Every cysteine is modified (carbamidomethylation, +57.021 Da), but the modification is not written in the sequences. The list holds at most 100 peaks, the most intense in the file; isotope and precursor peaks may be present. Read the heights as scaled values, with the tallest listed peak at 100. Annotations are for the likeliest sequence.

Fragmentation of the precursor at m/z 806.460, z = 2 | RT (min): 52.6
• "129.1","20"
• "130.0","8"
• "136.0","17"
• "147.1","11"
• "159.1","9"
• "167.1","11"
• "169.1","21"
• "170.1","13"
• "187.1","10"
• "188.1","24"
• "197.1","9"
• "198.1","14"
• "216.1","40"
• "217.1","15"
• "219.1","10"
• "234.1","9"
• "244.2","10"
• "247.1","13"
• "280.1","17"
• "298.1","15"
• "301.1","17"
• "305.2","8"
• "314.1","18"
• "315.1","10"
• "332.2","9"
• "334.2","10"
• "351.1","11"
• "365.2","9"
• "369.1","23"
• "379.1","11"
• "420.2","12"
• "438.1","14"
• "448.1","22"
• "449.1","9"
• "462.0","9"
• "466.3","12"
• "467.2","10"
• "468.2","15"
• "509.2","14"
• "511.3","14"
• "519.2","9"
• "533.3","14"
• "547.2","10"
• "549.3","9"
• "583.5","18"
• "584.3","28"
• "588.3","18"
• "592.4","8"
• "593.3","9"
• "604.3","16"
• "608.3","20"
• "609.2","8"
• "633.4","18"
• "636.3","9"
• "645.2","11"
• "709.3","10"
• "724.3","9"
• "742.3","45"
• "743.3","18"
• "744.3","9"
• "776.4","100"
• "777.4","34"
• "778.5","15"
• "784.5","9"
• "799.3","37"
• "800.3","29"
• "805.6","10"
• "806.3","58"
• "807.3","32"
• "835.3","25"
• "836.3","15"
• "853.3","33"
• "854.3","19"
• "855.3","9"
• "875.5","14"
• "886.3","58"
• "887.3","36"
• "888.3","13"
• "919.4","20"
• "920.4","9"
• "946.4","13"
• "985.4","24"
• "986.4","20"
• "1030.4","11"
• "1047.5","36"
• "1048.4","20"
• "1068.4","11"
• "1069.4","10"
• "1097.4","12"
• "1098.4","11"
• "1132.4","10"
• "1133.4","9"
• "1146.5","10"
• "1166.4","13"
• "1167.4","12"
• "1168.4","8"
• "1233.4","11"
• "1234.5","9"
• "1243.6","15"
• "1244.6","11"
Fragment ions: 147.1 y1 +K, 244.2 y2 +P, 511.3 y5 +PVA, 776.4 y8 +PPA, 875.5 y9 +V, 946.4 y10 +A, 1047.5 y11 +T, 1146.5 y12 +V, 1243.6 y13 +P, 742.3 y16^2 +APA, 298.1 b3 +EAP, 369.1 b4 +A, 466.3 b5 +P, 129.1 y1-H2O, 280.1 b3-H2O, 351.1 b4-H2O, 448.1 b5-H2O, 547.2 b6-H2O, 438.1 a5 or y9^2, 449.1 b5-H2O iso1, 777.4 y8 iso1, 1048.4 y11 iso1, 1244.6 y13 iso1
Best hit: EAPAPVTAVPPAPVAPK
ID confidence: firm, 99%
Cleavages seen: 11 of 16 | Order not shown by the fragments: A2-P3, P10-A12, P13-A15

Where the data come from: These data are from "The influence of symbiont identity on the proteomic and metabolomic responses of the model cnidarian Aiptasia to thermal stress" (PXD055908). The sample is from Exaiptasia diaphana. Host fraction separated from symbionts by centrifugation, freeze-dried; proteins from metabolite-extraction pellet by filter-aided prep (SDC, reduction, alkylation, trypsin), C18 desalting; nanoLC C18 gradient, Orbitrap Fusion Lumos DDA top-20 HCD, ion-trap MS2. Conditions of this sample: material: host tissue fraction (symbionts removed). Protease: trypsin. Fragment spectra were generated by HCD and measured on Orbitrap Fusion Lumos. Fragment m/z values are accurate only to about 0.5.